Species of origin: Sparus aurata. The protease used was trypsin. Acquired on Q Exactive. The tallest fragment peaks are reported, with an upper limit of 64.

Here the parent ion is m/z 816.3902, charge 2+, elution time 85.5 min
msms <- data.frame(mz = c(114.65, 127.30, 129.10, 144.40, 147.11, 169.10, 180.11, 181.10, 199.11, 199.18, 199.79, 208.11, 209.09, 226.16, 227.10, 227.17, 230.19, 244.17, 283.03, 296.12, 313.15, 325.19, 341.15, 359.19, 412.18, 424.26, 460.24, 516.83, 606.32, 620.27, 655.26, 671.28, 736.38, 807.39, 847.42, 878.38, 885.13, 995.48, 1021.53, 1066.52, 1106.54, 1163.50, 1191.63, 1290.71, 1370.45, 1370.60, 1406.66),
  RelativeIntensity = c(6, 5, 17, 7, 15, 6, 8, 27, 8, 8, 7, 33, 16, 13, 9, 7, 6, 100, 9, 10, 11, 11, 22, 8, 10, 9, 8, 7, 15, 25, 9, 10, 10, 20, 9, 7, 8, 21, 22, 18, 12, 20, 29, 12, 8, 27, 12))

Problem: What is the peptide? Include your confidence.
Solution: {"QPPENAMQYLTDPK": "99%"}

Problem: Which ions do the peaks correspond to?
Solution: y1 147.11 | y2 244.17 | y3 359.19 | y4 460.24 | y6 736.38 | y8 995.48 | y9 1066.52 | y12 1406.66 | y1-H2O 129.10 | y2-H2O 226.16 | y7-NH3 847.42 | b2-H2O 208.11 | b2-NH3 209.09 | b6-NH3 620.27 | b8-H2O 878.38 | b12-H2O 1370.60 | p-H2O++ 807.39 | internal-PE-CO 199.11 | internal-PE 227.10 | internal-PEN 341.15 | internal-PENA 412.18 | internal-PENAMQ 671.28

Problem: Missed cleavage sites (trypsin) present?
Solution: No.

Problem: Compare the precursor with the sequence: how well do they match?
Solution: The mass error is -0.2 ppm, as the calculated m/z is 816.3903.

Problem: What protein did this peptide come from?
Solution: E1 ubiquitin-activating enzyme (uba1, A0A671UQN0), residues 691 to 704.